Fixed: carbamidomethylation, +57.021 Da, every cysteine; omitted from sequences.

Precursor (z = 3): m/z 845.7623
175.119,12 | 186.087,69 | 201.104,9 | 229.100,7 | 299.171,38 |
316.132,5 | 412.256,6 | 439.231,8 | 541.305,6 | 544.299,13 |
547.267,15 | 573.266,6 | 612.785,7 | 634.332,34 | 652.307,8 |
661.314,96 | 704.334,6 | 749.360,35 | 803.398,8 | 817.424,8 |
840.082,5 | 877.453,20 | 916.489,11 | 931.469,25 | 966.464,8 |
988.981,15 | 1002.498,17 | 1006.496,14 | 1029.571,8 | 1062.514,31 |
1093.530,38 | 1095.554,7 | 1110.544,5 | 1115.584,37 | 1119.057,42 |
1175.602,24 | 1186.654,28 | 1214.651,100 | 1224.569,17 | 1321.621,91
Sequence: GQILFDGRDLVPMSEKDMQSIR [0.99]
Modifications: none | Chemical formula: C108H179N31O35S2 | Theoretical neutral mass: 2534.2621 Da | Matched intensity: 92% | Bond coverage: 15 of 21 | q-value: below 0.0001 | Taxon: Bacillus atrophaeus
Explained peaks: [(175.119, "y1"), (634.332, "y5"), (749.360, "y6"), (877.453, "y7"), (439.231, "y7++"), (1006.496, "y8"), (1093.530, "y9"), (547.267, "y9++"), (1224.569, "y10"), (612.785, "y10++"), (1321.621, "y11"), (661.314, "y11++"), (931.469, "y16++"), (988.981, "y17++"), (1062.514, "y18++"), (1119.057, "y19++"), (1175.602, "y20++"), (186.087, "b2"), (299.171, "b3"), (412.256, "b4"), (1002.498, "b9"), (1115.584, "b10"), (1214.651, "b11"), (652.307, "y11-H2O++"), (1110.544, "y19-NH3++"), (1186.654, "a11"), (840.082, "prec-NH3+++"), (201.104, "int(PM-CO)"), (229.100, "int(PM)"), (316.132, "int(PMS)"), (573.266, "int(PMSEK)")]

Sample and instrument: Derived from Bacillus atrophaeus ATCC 9372. The protease here was trypsin. The instrument was Q Exactive HF.